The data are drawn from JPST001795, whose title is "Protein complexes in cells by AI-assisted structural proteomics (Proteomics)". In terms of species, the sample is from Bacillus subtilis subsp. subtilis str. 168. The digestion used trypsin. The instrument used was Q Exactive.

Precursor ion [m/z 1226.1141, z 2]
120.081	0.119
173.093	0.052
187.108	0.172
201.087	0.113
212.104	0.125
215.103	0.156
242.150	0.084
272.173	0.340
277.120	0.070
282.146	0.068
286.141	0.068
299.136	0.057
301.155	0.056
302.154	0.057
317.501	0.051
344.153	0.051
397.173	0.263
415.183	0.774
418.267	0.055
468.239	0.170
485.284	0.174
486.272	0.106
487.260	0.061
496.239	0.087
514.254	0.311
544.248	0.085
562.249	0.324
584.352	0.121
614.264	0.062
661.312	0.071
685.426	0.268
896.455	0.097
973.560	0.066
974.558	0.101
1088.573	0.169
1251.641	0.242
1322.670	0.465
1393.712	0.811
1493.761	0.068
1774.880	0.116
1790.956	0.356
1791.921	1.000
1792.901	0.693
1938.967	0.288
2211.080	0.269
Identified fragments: 272.17 is y2, 485.28 is y4, 584.35 is y5, 1088.57 is y9, 1251.64 is y10, 1322.67 is y11, 1393.71 is y12, 201.09 is b2, 415.18 is b4, 514.25 is b5, 661.31 is b6, 282.15 is b3-18, 397.17 is b4-18, 496.24 is b5-18, 173.09 is a2, 187.11 is internal SV, 212.10 is internal PN, 215.10 is internal VD, 242.15 is internal VAA, 286.14 is internal AVD, 299.14 is internal PNS, 120.08 is imm(F)
Leading candidate: EAVDVFPNSVAAYDFLEVNVPR
How sure: confident
PTMs: none; Error: +0.8 ppm; Protein: Ribonuclease Z (rnz, P54548); Observed mass: 2450.214 Da